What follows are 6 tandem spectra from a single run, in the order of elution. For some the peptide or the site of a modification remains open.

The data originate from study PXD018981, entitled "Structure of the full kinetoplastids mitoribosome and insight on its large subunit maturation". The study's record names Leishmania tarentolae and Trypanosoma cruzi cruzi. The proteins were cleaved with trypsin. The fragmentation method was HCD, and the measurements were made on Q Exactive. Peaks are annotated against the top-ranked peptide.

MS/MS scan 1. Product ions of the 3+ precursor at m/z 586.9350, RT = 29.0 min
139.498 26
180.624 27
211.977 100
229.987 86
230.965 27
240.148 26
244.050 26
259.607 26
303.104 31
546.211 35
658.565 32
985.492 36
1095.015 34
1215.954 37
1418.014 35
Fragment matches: y9 985.492
Candidates:
* GSAAM[Oxidation]PNEPDPMGNARK (60%)
Observed mass: 1757.783 Da

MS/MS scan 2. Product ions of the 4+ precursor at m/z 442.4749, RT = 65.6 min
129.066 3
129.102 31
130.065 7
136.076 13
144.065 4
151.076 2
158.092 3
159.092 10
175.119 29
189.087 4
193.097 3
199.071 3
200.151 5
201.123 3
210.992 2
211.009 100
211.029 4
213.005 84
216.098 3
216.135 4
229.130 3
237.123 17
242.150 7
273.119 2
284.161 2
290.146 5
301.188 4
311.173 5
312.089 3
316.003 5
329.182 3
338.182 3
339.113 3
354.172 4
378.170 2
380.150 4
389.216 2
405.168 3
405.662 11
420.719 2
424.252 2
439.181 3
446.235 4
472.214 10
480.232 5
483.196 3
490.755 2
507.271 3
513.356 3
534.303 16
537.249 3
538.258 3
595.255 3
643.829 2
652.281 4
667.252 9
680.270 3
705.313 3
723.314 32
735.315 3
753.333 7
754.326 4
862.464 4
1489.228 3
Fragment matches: -
Candidates: unknown
Observed mass: 1765.870 Da

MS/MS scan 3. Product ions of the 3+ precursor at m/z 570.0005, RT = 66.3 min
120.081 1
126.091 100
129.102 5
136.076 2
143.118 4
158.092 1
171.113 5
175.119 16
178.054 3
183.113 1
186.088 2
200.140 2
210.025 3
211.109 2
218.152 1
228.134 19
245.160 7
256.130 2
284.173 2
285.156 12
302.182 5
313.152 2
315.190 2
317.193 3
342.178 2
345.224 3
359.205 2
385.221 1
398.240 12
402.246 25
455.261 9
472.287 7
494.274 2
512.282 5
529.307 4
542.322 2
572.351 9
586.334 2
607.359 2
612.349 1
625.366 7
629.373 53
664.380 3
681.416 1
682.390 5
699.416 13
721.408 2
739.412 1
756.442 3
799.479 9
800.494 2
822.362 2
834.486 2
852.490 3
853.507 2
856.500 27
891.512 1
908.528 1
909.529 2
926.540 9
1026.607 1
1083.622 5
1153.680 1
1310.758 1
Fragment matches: -
Candidates: no reliable match
Observed mass: 1706.980 Da

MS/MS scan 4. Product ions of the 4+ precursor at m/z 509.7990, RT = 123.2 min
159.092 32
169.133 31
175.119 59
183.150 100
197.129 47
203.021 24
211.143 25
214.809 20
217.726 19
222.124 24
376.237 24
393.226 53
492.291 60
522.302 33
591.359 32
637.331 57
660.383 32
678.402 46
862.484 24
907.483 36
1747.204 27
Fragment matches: int. VP-CO 169.133, y1 175.119, int. PI-CO 183.150, int. VP 197.129, int. PI 211.143, b4 393.226, b5 492.291, y4 522.302, b6 591.359, y5 637.331, b7-H2O 660.383, b7 678.402
Candidates:
* AALHVVSVPIGNLKDFSLR (90%)
Molecular formula: C93H154N26O25; Precursor mass error: +4.4 ppm; Cleavages seen: 7 of 18; Observed mass: 2035.167 Da

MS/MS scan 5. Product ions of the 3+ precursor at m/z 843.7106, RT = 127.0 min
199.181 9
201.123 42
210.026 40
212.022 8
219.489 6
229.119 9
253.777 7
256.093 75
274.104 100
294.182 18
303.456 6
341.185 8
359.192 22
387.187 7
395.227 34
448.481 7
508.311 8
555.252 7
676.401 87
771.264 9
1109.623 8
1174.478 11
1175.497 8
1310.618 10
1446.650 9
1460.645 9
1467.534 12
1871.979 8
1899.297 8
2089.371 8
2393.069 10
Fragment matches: -
Candidates: unknown
Observed mass: 2528.110 Da

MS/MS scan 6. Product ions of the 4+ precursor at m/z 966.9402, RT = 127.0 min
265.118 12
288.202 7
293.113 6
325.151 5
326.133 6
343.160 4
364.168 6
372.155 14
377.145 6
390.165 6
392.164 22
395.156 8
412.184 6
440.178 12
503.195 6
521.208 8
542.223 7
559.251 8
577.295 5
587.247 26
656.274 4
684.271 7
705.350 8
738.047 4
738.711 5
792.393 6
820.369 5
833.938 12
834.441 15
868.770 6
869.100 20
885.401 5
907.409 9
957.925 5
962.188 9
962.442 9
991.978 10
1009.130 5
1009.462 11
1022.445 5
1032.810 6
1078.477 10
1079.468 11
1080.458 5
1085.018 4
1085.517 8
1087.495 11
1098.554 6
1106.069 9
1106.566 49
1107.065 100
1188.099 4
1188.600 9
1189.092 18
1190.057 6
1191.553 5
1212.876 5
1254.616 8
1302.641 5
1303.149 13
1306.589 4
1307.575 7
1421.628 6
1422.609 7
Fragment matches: -
Candidates: no reliable match
Observed mass: 3863.732 Da